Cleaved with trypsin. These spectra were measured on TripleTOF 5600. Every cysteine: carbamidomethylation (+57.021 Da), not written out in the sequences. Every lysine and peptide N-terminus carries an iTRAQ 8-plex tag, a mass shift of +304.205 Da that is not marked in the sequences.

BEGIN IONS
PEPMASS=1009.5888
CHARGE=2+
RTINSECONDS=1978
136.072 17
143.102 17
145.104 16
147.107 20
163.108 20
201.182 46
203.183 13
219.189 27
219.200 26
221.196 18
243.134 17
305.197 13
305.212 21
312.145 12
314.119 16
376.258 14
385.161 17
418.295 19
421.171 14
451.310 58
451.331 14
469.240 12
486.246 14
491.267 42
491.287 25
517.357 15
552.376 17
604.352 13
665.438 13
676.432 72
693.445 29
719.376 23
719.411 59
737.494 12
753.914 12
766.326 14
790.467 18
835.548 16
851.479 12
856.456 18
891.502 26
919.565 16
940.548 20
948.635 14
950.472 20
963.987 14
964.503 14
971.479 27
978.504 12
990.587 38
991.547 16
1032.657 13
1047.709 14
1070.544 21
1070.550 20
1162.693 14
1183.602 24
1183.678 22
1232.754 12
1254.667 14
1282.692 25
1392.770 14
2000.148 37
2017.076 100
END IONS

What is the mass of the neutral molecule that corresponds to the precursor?
2017.163 Da [(m/z − 1.00728) × 2].

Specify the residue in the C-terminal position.
K (lysine).

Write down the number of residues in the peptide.
13 residues long.

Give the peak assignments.
305.212 whole tag; 451.310 y1+; 486.246 b6++; 552.376 y2+; 604.352 b3+; 665.438 y3+; 719.376 b4+; 835.548 y5+; 856.456 b5+; 948.635 y6+; 971.479 b6+; 1047.709 y7+; 1070.544 b7+; 1282.692 b9+

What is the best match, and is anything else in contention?
AN[+0.9840]LDHDVIVALTK - 98%

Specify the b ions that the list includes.
b3, b4, b5, b6, b7 and b9.

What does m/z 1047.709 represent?
The m/z 1047.709 peak is y7+, meaning the last 7 residues (VIVALTK), charge 1+.

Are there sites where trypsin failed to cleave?
None.

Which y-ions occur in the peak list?
y1, y2, y3, y5, y6 and y7.